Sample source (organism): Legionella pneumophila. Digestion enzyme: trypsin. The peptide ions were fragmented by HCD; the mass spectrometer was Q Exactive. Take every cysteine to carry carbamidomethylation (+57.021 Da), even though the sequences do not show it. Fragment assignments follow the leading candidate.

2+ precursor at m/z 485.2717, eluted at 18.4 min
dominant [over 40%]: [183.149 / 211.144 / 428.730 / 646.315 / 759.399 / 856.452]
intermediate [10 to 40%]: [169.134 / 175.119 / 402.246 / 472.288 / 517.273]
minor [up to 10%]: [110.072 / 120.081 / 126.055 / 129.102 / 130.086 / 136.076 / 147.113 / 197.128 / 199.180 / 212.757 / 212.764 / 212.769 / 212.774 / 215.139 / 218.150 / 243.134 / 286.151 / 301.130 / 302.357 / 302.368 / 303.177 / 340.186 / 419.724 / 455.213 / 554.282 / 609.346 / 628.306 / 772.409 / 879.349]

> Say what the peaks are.
175.119 (y1 +R); 303.177 (y2 +Q); 402.246 (y3 +V); 517.273 (y4 +D); 646.315 (y5 +E); 759.399 (y6 +L); 856.452 (y7 +P); 428.730 (y7 2+); 211.144 (b2 +IP); 286.151 (y2-NH3); 628.306 (y5-H2O); 419.724 (y7-H2O 2+); 183.149 (a2); 215.139 (internal-LE-CO); 243.134 (internal-LE); 340.186 (internal-PLE); 455.213 (internal-PLED); 554.282 (internal-PLEDV)

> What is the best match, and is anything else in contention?
IPLEDVQR
Match probability: 0.99

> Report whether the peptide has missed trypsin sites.
Missed sites: 0.

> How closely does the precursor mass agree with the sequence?
The deviation from the calculated m/z of 485.2718 is -0.3 ppm.

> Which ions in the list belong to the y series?
y1, y2, y3, y4, y5, y6 and y7.